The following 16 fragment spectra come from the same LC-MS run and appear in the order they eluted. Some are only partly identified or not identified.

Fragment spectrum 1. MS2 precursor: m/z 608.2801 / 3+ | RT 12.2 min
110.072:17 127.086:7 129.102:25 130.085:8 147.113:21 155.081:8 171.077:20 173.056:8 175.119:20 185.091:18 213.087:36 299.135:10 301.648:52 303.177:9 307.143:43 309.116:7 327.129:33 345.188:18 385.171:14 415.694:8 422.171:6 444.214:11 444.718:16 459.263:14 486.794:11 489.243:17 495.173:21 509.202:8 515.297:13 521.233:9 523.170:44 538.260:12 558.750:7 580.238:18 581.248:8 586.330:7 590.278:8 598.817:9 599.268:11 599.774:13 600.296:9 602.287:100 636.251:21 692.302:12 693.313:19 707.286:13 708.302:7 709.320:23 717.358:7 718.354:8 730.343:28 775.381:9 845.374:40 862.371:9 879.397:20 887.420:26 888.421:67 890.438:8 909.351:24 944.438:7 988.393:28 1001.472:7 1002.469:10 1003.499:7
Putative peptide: not identified

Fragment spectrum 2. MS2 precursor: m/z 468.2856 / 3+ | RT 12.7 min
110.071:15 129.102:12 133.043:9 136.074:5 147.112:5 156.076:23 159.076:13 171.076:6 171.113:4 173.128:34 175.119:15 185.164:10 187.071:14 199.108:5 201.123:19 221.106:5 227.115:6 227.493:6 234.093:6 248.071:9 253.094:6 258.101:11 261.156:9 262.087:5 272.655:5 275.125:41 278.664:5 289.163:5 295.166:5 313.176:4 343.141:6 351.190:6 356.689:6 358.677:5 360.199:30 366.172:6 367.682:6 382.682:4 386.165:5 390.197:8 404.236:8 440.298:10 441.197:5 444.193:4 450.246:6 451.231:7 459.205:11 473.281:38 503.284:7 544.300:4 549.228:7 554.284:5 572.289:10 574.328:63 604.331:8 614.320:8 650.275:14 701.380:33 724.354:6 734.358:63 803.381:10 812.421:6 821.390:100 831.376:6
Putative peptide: no peptide assigned

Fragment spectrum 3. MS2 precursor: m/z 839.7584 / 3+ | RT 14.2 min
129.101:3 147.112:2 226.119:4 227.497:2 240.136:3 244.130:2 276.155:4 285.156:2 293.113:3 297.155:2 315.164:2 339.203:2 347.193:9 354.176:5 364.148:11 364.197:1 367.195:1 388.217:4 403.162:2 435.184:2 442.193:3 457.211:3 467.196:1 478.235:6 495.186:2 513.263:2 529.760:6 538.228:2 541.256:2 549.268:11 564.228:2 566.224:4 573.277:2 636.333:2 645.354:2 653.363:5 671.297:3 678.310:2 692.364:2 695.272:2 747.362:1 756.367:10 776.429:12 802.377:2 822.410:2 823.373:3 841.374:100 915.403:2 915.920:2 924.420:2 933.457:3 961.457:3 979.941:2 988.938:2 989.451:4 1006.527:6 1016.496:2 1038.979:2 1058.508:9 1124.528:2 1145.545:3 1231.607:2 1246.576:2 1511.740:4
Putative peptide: DKAPLQPQQPPATSPGSGDEKPSGK
Confidence: 0.90
Could also be: none
Mods: none | Elemental formula: C107H173N31O39 | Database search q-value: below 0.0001 | From protein: 26S proteasome non-ATPase regulatory subunit 2 (PSMD2, P56701) | Species: Bos taurus
Peaks accounted for:
y1-18	129.101
y1	147.112
b2-18	226.119
b2	244.130
b3-18	297.155
b3	315.164
int(PLQ)	339.203
int(QPQ)	354.176
b7-17(2+)	367.195
y4	388.217
y11(2+)	529.760
y12(2+)	573.277
b12(2+)	636.333
y6	645.354
b6	653.363
y16-18(2+)	747.362
y16(2+)	756.367
y10	961.457
b9	1006.527
y11	1058.508
y12	1145.545
y13	1246.576
y16	1511.740

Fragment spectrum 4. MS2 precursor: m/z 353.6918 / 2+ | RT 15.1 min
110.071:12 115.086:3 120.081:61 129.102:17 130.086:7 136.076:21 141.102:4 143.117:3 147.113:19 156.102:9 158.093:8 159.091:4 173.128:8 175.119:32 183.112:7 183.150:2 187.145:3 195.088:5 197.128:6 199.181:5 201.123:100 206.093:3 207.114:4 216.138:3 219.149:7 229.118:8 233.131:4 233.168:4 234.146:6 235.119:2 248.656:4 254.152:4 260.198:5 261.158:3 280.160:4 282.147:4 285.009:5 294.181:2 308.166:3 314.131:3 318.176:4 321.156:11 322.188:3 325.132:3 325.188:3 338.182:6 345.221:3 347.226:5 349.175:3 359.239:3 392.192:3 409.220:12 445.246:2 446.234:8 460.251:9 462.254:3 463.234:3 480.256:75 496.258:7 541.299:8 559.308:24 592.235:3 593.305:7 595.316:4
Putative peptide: no confident match

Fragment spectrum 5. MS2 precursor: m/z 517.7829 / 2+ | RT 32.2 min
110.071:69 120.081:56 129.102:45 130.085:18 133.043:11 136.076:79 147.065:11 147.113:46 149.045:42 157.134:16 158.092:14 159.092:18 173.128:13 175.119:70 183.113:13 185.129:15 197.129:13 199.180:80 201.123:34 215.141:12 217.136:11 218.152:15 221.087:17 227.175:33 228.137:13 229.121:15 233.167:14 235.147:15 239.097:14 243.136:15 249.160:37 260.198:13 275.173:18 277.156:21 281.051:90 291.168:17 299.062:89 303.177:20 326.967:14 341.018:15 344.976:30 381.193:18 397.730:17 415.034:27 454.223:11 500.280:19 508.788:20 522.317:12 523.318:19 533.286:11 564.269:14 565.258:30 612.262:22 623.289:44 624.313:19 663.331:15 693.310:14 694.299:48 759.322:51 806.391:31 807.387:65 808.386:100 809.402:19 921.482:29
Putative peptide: IEFAVAEGAK
Confidence: 0.55
Could also be: LESALC(+57.02)TLK, probability 0.10
Peaks accounted for for the first candidate:
Imm-F	120.081
y1-18	129.102
y1-17	130.085
y1	147.113
y2-17	201.123
a2	215.141
y2	218.152
y5-18(2+)	229.121
b2	243.136
y3	275.173
y9	921.482

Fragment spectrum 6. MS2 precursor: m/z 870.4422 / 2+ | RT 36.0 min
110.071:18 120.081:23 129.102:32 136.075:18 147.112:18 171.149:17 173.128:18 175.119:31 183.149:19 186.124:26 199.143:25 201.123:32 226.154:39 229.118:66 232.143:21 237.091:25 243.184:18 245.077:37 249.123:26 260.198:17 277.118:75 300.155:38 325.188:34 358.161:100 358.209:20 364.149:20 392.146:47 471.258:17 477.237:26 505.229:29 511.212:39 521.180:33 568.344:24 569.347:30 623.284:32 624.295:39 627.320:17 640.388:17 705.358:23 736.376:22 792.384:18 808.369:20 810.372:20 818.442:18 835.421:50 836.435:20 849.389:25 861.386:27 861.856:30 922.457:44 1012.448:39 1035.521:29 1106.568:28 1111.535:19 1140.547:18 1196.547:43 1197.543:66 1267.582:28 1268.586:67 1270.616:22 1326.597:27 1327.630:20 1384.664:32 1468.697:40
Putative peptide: LGGKDYALSPEDYALK
Confidence: 0.90
Could also be: none
Mods: none | Elemental formula: C79H122N18O26 | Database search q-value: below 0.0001 | From protein: Cathepsin D (CTSD, P80209) | Species: Bos taurus
Peaks accounted for:
y1-18	129.102
Imm-Y	136.075
y1	147.112
y2	260.198
b5	471.258
b7	705.358
b8	818.442
y7	835.421
y8	922.457
y9	1035.521
y10	1106.568
y12	1384.664

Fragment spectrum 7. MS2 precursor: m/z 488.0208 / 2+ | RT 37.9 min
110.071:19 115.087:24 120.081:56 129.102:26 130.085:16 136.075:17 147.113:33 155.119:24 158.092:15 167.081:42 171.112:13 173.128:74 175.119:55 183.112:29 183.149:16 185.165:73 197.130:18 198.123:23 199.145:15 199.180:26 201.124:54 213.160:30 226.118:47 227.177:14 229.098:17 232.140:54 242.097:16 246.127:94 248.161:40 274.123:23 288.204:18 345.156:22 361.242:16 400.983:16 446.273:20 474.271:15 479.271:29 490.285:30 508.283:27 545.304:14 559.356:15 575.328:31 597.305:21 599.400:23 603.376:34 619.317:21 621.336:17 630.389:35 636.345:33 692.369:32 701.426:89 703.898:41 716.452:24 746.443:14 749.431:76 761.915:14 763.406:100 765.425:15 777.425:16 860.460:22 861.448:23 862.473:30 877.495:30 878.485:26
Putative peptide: no peptide assigned

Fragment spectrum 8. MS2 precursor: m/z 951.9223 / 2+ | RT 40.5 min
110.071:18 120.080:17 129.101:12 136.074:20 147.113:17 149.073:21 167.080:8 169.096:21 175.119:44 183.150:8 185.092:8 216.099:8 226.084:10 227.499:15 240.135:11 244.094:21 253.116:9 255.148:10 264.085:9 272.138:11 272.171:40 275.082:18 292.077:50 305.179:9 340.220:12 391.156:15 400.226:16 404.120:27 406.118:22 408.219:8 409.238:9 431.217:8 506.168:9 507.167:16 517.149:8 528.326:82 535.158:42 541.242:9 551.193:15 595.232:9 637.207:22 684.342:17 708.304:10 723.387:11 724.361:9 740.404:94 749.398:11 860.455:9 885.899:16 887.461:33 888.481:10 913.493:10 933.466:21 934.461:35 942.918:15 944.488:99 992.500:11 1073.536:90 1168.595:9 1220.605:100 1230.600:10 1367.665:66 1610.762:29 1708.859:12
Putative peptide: no reliable match

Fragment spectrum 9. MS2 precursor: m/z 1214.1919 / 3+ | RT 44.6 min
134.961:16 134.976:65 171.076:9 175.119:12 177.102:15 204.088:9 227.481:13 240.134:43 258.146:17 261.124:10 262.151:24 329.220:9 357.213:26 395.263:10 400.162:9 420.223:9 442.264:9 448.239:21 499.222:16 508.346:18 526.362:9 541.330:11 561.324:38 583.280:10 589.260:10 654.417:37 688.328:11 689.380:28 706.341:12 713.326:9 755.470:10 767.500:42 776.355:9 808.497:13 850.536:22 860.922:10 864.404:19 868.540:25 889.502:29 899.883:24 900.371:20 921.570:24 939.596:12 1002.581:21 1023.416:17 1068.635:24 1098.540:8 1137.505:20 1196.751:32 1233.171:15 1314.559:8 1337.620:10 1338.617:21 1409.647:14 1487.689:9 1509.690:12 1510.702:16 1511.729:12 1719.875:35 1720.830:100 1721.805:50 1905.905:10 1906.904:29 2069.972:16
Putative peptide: no peptide assigned

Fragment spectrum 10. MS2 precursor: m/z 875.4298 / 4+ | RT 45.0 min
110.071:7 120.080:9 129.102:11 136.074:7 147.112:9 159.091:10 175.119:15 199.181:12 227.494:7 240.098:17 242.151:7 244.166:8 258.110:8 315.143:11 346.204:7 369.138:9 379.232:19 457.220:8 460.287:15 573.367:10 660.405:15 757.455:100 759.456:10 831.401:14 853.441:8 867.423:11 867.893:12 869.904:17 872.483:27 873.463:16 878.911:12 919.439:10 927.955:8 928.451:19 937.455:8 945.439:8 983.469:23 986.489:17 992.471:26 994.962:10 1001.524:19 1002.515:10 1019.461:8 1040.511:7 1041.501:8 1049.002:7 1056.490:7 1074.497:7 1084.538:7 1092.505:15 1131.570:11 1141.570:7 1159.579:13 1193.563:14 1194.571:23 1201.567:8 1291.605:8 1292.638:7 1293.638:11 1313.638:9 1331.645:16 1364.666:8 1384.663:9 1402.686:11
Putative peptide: EQEESLGSPIHHSPLDVQIAGDGTEDPSLTALR
Confidence: 0.90
Could also be: none
Mods: none | Elemental formula: C148H236N42O56 | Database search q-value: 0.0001 | From protein: Palmdelphin (PALMD, Q3MHH7) | Species: Bos taurus
Peaks accounted for:
Imm-H	110.071
y1	175.119
b2-18	240.098
int(QI)	242.151
b2	258.110
b3-18	369.138
y7(2+)	379.232
y4	460.287
y5	573.367
y6	660.405
y7	757.455
b16-18(2+)	869.904
y8	872.483
b16(2+)	878.911
b17-18(2+)	919.439
b17(2+)	928.451
b18-18(2+)	983.469
b18(2+)	992.471
y9	1001.524
b19-17(2+)	1040.511
b19(2+)	1049.002
b20(2+)	1084.538
y11-18	1141.570
y11	1159.579
y13-18	1313.638
y13	1331.645
y14-18	1384.663
y14	1402.686

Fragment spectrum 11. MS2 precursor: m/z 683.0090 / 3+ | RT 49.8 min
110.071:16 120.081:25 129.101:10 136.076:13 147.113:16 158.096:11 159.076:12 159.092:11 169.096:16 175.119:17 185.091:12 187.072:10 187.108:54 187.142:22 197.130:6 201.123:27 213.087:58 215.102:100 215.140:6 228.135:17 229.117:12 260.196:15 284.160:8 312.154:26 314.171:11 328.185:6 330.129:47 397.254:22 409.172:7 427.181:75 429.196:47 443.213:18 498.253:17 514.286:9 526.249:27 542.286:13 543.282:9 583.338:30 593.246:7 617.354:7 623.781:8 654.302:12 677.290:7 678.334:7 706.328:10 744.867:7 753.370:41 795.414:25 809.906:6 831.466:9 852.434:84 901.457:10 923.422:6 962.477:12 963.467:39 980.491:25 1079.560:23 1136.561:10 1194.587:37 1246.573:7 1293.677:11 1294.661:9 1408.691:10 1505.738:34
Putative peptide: VDVDIPDVDVQGPDWHLK
Confidence: 0.80
Could also be: VDIDVPDVDVQGPDWHLK, probability 0.20
Peaks accounted for for the first candidate:
Imm-H	110.071
y1-18	129.101
y1	147.113
Imm-W	159.092
int(PD-28)	185.091
a2	187.108
int(DI-28)	201.123
int(PD)	213.087
b2	215.102
int(VQ)	228.135
int(DI)	229.117
y2	260.196
int(PDV)	312.154
b3	314.171
int(VDI)	328.185
int(DVD)	330.129
y3	397.254
int(PDVD)	427.181
b4	429.196
int(DVDI)	443.213
a5	514.286
int(PDVDV)	526.249
b5	542.286
y4	583.338
y13-17(2+)	744.867
y13(2+)	753.370
y6	795.414
y14(2+)	809.906
y7	852.434
y8-18	962.477
y8-17	963.467
y8	980.491
y9	1079.560
y10	1194.587
y12	1408.691
y13	1505.738

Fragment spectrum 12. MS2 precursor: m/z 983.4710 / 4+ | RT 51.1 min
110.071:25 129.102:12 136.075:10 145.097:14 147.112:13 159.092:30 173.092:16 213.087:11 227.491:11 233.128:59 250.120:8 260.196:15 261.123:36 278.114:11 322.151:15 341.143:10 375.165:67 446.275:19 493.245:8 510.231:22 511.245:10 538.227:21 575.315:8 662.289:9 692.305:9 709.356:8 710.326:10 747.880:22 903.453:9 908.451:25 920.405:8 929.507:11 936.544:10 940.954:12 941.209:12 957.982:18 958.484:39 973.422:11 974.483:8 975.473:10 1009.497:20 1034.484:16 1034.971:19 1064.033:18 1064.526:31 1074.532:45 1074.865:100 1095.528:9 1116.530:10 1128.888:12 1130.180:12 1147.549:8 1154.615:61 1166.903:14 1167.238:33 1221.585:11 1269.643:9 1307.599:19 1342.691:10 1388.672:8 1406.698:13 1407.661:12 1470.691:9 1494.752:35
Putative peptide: ATPYNYPVPLRDDGNMPDVPSHPQDPQGPSLEWLK
Confidence: 0.90
Could also be: none
Mods: none | Elemental formula: C176H260N46O55S | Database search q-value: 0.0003
Peaks accounted for:
Imm-H	110.071
y1-18	129.102
Imm-Y	136.075
a2	145.097
y1	147.112
Imm-W	159.092
b2	173.092
y2	260.196
int(PSH)	322.151
int(PQD)	341.143
int(PYN)	375.165
y3	446.275
int(PYNY)	538.227
y4	575.315
int(PSHPQD)	662.289
b6-18	692.305
y13(2+)	747.880
y16(2+)	908.451
y8	929.507
y17(2+)	957.982
y17(2+) isotope	958.484
y19(2+)	1064.033
y19(2+) isotope	1064.526
y29(3+)	1074.532
y29(3+) isotope	1074.865
y30(3+)	1128.888
y10	1154.615
y31(3+)	1166.903
y31(3+) isotope	1167.238
y11	1269.643
y13	1494.752

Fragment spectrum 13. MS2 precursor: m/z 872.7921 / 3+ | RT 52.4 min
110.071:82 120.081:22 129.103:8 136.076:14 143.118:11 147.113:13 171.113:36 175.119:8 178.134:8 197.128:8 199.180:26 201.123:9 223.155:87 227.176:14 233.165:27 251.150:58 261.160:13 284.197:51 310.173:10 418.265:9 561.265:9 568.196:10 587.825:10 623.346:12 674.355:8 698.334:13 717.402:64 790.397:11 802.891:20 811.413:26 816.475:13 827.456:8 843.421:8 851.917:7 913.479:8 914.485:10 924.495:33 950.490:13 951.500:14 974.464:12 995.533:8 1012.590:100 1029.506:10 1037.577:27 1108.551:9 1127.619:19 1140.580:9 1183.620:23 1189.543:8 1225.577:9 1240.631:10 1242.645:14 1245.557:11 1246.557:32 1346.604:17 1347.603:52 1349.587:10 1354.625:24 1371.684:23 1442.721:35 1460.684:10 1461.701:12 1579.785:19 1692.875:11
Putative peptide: HISC(+57.02)SLLILHAEDDPVVPFQLGR
Confidence: 0.99
Could also be: none
Mods: carbamidomethylation on C4 | Elemental formula: C117H186N32O34S | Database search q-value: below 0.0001 | From protein: Lysophosphatidylserine lipase ABHD12 (ABHD12, Q08DW9) | Species: Bos taurus
Peaks accounted for:
Imm-H	110.071
Imm-F	120.081
y1	175.119
int(PV)	197.128
int(LL-28)	199.180
int(IS)	201.123
a2	223.155
int(LL)	227.176
b2	251.150
b10(2+)	587.825
b11(2+)	623.346
b6	698.334
y6	717.402
y14(2+)	790.397
b14(2+)	802.891
b7	811.413
y7	816.475
b8	924.495
b17(2+)	950.490
y17-17(2+)	951.500
y9	1012.590
b9	1037.577
y10	1127.619
y21(2+)	1183.620
y11	1242.645
y12	1371.684
y13	1442.721
y14	1579.785
y15	1692.875
Likely co-fragmented peptide: AVLITGC(+57.02)DSGFGFSLAK [z=2] - y1 147.113, b2 171.113, b3 284.197, y4 418.265, y9 913.479, b10 974.464, y12 1245.557, y13 1346.604

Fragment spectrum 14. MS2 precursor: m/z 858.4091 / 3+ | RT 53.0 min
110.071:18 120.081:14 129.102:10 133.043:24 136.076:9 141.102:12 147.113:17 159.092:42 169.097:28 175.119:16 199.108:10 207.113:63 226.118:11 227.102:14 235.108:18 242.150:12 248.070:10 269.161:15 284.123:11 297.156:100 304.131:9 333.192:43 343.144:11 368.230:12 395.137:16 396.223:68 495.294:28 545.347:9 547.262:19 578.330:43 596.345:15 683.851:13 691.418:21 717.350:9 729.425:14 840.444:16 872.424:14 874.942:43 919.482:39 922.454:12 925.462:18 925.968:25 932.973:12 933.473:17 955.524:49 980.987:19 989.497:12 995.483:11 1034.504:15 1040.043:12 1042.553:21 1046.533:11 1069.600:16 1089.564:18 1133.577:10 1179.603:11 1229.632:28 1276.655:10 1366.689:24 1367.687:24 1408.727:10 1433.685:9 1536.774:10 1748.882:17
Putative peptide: DGGPEQFVFYYHVDPFKPMSGR
Confidence: 0.90
Could also be: none
Mods: none | Elemental formula: C120H165N29O33S | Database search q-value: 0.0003 | From protein: Myelin protein zero-like protein 2 (MPZL2, Q5EAB0) | Species: Bos taurus
Peaks accounted for:
Imm-H	110.071
Imm-F	120.081
Imm-Y	136.076
y1	175.119
y5	547.262
y12(2+)	717.350
y14(2+)	872.424
y8	919.482
y16(2+)	995.483
y9	1034.504
y10	1133.577
y12	1433.685
Likely co-fragmented peptide: SFC(+57.02)SLQTPEGVHC(+57.02)LVGFTLTYR [z=3] - b2 235.108, b3 395.137, y9 1069.600, y10 1229.632, y11 1366.689, y15 1748.882

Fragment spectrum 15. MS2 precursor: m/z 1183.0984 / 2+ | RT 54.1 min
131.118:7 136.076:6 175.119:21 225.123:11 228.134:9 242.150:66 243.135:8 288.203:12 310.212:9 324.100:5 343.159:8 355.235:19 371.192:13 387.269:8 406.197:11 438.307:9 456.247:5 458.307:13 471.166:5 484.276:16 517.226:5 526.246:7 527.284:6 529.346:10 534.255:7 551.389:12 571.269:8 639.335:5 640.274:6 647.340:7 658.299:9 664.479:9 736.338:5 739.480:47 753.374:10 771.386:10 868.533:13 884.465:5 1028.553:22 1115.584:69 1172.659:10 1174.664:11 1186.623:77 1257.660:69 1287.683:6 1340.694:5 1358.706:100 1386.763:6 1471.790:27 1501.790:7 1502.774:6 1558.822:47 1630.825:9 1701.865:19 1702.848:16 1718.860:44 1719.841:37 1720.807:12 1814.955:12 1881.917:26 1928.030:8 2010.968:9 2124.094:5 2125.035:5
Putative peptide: LQLEYC(+57.02)SLTAASC(+57.02)EPLAAVLR
Confidence: 0.99
Could also be: none
Mods: carbamidomethylation on C6 and carbamidomethylation on C13 | Elemental formula: C102H169N27O33S2 | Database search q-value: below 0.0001 | From protein: Ribonuclease inhibitor (RNH1, A0AAA9SSX1) | Species: Bos taurus
Peaks accounted for:
Imm-Y	136.076
y1	175.119
b2-17	225.123
b2	242.150
int(LE)	243.135
y2	288.203
int(YC(+57.02))	324.100
b3	355.235
int(QLE)	371.192
y3	387.269
int(LEY)	406.197
y4	458.307
b4	484.276
y5	529.346
int(QLEY)	534.255
b5	647.340
y7	739.480
y9	1028.553
y10	1115.584
y11	1186.623
y12	1257.660
y13-18	1340.694
y13	1358.706
y14	1471.790
y15	1558.822
y16	1718.860
y17	1881.917
y18	2010.968

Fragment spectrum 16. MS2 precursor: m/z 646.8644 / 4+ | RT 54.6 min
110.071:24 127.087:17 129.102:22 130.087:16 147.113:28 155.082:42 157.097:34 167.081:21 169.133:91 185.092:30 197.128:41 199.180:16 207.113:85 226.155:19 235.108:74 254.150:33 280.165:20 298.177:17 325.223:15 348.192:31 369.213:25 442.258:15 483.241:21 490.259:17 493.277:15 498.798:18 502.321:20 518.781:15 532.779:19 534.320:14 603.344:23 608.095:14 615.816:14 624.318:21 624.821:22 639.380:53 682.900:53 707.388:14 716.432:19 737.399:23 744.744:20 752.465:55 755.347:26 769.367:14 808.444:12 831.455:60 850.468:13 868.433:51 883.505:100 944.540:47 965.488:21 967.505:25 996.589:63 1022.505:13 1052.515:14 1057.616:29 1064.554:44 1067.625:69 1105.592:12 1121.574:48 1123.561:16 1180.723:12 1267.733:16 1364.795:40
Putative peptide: VGPVLSVSHGMGVPSIAIMLHELIK
Confidence: 0.99
Could also be: none
Mods: none | Elemental formula: C117H198N30O31S2 | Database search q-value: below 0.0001 | From protein: Uridine phosphorylase (UPP1, F1N0Y0) | Species: Bos taurus
Peaks accounted for:
Imm-H	110.071
int(GP-28)	127.087
a2	129.102
y1-17	130.087
y1	147.113
int(GP)	155.082
b2	157.097
int(PS-18)	167.081
int(PV-28)	169.133
int(PS)	185.092
int(PV)	197.128
a3	226.155
b3	254.150
int(PSI-18)	280.165
int(PSI)	298.177
int(PSIA)	369.213
y7(2+)	442.258
int(LHEL)	493.277
y8(2+)	498.798
y4	502.321
b11(2+)	532.779
y9(2+)	534.320
y5	639.380
y12(2+)	682.900
y21(3+)	744.744
y6	752.465
y7	883.505
y8	996.589
b11	1064.554
y9	1067.625
b12	1121.574
y11	1267.733
y12	1364.795
Likely co-fragmented peptide: SFLLDLLNATGK [z=2] - b2 235.108, b3 348.192, y5 490.259, y6 603.344, y7 716.432, y8 831.455, y9 944.540, y10 1057.616

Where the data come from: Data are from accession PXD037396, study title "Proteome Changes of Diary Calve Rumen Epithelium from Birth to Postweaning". The sample derives from Bos taurus. Sample details: strain: Holstein; material: rumen epithelium. Proteolytic enzyme: trypsin. Fragmentation: HCD; instrument: Q Exactive HF.